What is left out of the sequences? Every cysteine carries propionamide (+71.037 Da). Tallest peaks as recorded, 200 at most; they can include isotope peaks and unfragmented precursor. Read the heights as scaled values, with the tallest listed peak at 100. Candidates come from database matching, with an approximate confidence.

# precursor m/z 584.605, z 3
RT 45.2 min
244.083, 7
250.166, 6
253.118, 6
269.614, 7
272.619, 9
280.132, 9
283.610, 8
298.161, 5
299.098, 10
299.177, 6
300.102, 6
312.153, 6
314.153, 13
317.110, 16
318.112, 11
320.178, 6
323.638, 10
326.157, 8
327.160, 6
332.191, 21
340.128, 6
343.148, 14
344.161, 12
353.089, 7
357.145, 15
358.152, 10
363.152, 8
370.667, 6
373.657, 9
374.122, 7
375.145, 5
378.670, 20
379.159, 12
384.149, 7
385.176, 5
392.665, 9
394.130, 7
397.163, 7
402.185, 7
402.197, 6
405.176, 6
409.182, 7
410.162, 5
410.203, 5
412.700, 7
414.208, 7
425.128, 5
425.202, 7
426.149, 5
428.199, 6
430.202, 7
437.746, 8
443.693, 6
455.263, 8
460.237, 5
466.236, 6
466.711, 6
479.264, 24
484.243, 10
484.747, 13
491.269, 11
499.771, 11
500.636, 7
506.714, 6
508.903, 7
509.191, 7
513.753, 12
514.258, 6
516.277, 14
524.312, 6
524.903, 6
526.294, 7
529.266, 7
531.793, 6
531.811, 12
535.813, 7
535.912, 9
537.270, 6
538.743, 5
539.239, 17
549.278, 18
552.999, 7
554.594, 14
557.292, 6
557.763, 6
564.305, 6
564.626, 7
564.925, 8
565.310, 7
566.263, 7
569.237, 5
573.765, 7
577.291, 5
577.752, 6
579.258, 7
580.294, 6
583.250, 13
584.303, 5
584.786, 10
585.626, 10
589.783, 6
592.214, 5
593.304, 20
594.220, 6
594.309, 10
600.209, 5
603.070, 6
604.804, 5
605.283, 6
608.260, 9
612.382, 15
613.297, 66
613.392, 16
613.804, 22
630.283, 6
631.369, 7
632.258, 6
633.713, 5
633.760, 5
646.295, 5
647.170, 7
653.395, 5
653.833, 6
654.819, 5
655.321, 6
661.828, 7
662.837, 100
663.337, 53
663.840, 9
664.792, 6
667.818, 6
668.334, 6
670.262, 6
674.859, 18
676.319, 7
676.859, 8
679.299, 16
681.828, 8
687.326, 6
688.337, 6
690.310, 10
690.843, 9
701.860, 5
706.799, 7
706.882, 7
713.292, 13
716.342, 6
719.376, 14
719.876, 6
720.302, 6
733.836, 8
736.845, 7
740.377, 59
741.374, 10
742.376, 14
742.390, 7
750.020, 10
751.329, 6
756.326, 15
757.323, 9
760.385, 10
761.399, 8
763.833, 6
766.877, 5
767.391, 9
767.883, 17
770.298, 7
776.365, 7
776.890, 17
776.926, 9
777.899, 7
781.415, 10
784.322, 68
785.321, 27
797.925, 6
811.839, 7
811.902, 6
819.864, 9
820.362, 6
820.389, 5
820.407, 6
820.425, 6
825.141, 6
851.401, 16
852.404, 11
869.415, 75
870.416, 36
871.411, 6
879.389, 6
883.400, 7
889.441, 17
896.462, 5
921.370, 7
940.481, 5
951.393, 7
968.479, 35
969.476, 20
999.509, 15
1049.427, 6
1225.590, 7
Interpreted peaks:
m/z 869.415: y7
m/z 784.322: b6
m/z 740.377: y6
m/z 870.416: y7 13C
m/z 968.479: y8
m/z 785.321: b6 13C
m/z 479.264: y4
m/z 332.191: y3
m/z 969.476: y8 13C
m/z 593.304: y5
m/z 539.239: b4
m/z 851.401: y7-H2O
m/z 357.145: b5²⁺
m/z 756.326: a6
m/z 713.292: b5
m/z 484.747: y8²⁺
m/z 852.404: y7-H2O 13C
m/z 594.309: y5 13C
m/z 741.374: y6 13C
m/z 757.323: a6 13C
m/z 392.665: b6²⁺
m/z 819.864: y13²⁺
m/z 425.202: b3
m/z 883.400: b7
m/z 384.149: b6-NH3²⁺
m/z 506.714: b8²⁺
m/z 820.362: y13²⁺ 13C
m/z 871.411: y7 13C2
Top hit: LCHNCAVEFNFGQK
How sure: 99%
PTMs: only the fixed ones; Formula: C76H114N22O22S2; Calculated mass: 1750.7919 Da; Protein match: Heterogeneous nuclear ribonucleoprotein U (HNRNPU, Q00839); Position in protein: 449-462; Species: Homo sapiens; Neutral mass: 1750.793 Da; Specificity: one end was not made by the enzyme; Order taken from the database: C2-H3, G12-K14

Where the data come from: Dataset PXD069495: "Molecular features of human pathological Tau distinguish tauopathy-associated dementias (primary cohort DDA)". Sample: Homo sapiens. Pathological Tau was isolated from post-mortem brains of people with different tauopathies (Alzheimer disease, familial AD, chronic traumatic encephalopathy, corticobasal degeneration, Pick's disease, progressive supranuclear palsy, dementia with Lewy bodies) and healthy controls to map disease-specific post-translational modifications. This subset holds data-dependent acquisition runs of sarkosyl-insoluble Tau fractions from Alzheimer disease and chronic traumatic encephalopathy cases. Protein cleavage by trypsin. Instrument used: timsTOF Pro.